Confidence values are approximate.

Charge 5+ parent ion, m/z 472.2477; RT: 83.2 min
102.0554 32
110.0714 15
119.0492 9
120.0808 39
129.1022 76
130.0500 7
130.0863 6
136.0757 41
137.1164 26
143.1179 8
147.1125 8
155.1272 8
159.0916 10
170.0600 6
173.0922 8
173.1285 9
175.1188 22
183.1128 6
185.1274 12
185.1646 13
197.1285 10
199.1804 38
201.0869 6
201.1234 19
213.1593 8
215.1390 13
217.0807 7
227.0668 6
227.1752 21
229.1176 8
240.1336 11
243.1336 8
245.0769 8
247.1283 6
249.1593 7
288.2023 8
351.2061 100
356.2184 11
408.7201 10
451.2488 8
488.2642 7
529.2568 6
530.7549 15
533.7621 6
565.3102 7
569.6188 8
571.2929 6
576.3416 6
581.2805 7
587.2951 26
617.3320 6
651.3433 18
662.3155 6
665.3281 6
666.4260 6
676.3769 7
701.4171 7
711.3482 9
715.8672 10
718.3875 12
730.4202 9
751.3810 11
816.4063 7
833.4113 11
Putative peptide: LIKEDQEAEKLEDDIRQER - 0.99
Modified residues: none
Mass error: +6.4 ppm
Share of listed intensity explained: 34%
Source protein: E3 ubiquitin-protein ligase TRIM22 (TRIM22, Q8IYM9)
Protein positions: 151-169
Species: Homo sapiens
Order not fixed by the main ion series: K3-E7, E12-D13, I15-E18
Peaks accounted for: 351.21 y5++; 199.18 a2; 102.06 E immonium; 587.30 y9++; 175.12 y1; 227.18 b2; 651.34 y10++; 530.75 y8++; 751.38 y12++; 408.72 y6++; 715.87 y11++; 571.29 y4-NH3

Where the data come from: Sample source (organism): Homo sapiens. Experimental condition: material: breast tumour tissue (FFPE) spiked with super-SILAC mix. Protein cleavage by trypsin. Fragmentation = HCD.